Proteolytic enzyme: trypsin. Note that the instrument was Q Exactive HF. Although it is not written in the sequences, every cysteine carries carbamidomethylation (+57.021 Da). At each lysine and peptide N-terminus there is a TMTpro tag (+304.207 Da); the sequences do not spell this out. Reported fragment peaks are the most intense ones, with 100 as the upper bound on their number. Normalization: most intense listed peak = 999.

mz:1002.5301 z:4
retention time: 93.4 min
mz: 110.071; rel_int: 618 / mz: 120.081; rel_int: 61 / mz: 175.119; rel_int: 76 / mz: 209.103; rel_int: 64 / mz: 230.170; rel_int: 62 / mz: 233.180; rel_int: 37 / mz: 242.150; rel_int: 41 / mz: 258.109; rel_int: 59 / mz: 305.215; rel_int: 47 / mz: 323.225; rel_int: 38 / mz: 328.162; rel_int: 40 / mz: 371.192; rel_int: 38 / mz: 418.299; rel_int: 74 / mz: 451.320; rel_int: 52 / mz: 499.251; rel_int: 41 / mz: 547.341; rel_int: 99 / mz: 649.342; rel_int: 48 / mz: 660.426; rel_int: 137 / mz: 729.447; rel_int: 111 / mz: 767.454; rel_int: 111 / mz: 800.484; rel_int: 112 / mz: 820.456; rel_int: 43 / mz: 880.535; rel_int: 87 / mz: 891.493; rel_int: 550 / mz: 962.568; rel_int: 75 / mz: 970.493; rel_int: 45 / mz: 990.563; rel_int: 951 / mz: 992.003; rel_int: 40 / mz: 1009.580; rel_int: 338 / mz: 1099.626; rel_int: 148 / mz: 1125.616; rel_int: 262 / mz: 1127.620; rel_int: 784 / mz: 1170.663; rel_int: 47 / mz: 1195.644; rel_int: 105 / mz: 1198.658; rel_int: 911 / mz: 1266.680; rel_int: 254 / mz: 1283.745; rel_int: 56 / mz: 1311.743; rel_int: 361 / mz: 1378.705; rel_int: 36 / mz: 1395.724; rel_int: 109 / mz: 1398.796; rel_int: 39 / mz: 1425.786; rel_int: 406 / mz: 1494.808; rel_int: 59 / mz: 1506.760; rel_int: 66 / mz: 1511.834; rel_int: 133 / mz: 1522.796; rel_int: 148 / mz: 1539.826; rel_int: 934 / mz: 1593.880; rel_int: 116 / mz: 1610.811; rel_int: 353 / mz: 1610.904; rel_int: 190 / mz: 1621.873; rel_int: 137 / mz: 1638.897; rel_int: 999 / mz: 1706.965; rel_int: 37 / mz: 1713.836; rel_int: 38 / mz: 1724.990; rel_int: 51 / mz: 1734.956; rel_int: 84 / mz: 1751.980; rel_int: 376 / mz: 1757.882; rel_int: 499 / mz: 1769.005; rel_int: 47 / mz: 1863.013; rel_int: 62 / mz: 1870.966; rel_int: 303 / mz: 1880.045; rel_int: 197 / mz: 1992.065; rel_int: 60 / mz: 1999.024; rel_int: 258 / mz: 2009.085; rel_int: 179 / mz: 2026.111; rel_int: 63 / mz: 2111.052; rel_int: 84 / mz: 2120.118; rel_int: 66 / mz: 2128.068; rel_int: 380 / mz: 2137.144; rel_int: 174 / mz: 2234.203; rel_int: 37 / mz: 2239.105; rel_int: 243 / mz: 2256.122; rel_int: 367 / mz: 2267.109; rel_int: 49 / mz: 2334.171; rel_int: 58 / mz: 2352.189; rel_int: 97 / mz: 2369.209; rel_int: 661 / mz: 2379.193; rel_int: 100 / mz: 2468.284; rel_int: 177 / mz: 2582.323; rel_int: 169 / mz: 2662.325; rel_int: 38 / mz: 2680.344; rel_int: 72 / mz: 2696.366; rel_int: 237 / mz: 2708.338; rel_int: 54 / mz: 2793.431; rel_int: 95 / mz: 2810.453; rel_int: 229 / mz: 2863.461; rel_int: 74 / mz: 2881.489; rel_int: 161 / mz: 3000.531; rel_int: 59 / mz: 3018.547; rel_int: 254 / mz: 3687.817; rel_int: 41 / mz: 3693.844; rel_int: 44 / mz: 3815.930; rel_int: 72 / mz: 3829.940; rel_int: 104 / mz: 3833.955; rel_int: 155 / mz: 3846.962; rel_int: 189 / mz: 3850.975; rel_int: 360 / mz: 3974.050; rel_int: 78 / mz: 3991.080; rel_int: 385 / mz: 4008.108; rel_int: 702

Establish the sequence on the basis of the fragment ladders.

The neutral mass calculated from the precursor m/z 1002.5301 and charge 4+ is 4006.091 Da.

y series from the C-terminal end, starting value H2O + H+ (19.018):
y1 175.119: +156.101 = R
y3 767.454: +592.335 = perhaps C(+57.02) + K(+304.21) (order unknown)
y4 880.535: +113.081 = L/I
y5 1009.580: +129.045 = E
y ion 1195.644: +186.064 = perhaps W, or A + D, or E + G (order unknown)
y ion 1266.680: +71.036 = A
y ion 1395.724: +129.044 = E
y ion 1610.811: +215.087 = perhaps N + T, or Q + S (order unknown)
y ion 1757.882: +147.071 = F
y ion 1870.966: +113.084 = L/I
y ion 1999.024: +128.058 = Q
y ion 2128.068: +129.044 = E
y ion 2256.122: +128.054 = Q
y ion 2369.209: +113.087 = L/I
y ion 2468.284: +99.075 = V
y ion 2582.323: +114.039 = N
y ion 2696.366: +114.043 = N
Taking the last y ion from MH+ leaves 1310.73 = a gap of unknown composition

b ladder (N-terminus first), start = proton (1.007):
b1 418.299: +417.292 = L/I with the terminal +304.21
b2 547.341: +129.042 = E
b3 660.426: +113.085 = L/I
b4 820.456: +160.030 = C(+57.02)
b5 891.493: +71.037 = A
b6 990.563: +99.070 = V
b7 1127.620: +137.057 = H
b8 1198.658: +71.038 = A
b9 1311.743: +113.085 = L/I
b10 1425.786: +114.043 = N
b11 1539.826: +114.040 = N
b12 1638.897: +99.071 = V
b13 1751.980: +113.083 = L/I
b14 1880.045: +128.065 = Q
b15 2009.085: +129.040 = E
b16 2137.144: +128.059 = Q

That gives LELCAVHALNNVLQEQLF{215.087}EA{186.064}EL{592.335}R; these steps do not settle the rest. Read L as L or I.

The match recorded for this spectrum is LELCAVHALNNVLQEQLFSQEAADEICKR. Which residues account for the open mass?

SQ accounts for the 215.087 gap (calc. 215.091).
AD accounts for the 186.064 gap (calc. 186.064).
C(cam)K(tmtpro) accounts for the 592.335 gap (calc. 592.333).
Calculated mass 4006.090 Da; observed 4006.091 Da.

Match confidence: near certain
Marked peaks: Imm-H (110.071) | Imm-F (120.081) | y1 (175.119) | HA internal (209.103) | LQ internal (242.150) | QE internal (258.109) | whole tag (305.215) | NNV internal (328.162) | LQE internal (371.192) | b1 (418.299) | LQEQ internal (499.251) | b2 (547.341) | b3 (660.426) | y3 (767.454) | b4 (820.456) | y4 (880.535) | b5 (891.493) | a6 (962.568) | b6 (990.563) | y5 (1009.580) | a7 (1099.626) | b17(2+) (1125.616) | b7 (1127.620) | a8 (1170.663) | y7 (1195.644) | b8 (1198.658) | y8 (1266.680) | a9 (1283.745) | b9 (1311.743) | y9-NH3 (1378.705) | y9 (1395.724) | b10 (1425.786) | y10-NH3 (1506.760) | a11 (1511.834) | b11-NH3 (1522.796) | b11 (1539.826) | y11 (1610.811) | a12 (1610.904) | b12-NH3 (1621.873) | b12 (1638.897) | b13-NH3 (1734.956) | b13 (1751.980) | y12 (1757.882) | b14-NH3 (1863.013) | y13 (1870.966) | b14 (1880.045) | b15-NH3 (1992.065) | y14 (1999.024) | b15 (2009.085) | y15-NH3 (2111.052) | b16-NH3 (2120.118) | y15 (2128.068) | b16 (2137.144) | y16-NH3 (2239.105) | y16 (2256.122) | y17-NH3 (2352.189) | y17 (2369.209) | y18 (2468.284) | y19 (2582.323) | y20 (2696.366) | y22-NH3 (2863.461) | y23-NH3 (3000.531) | b28-NH3 (3815.930)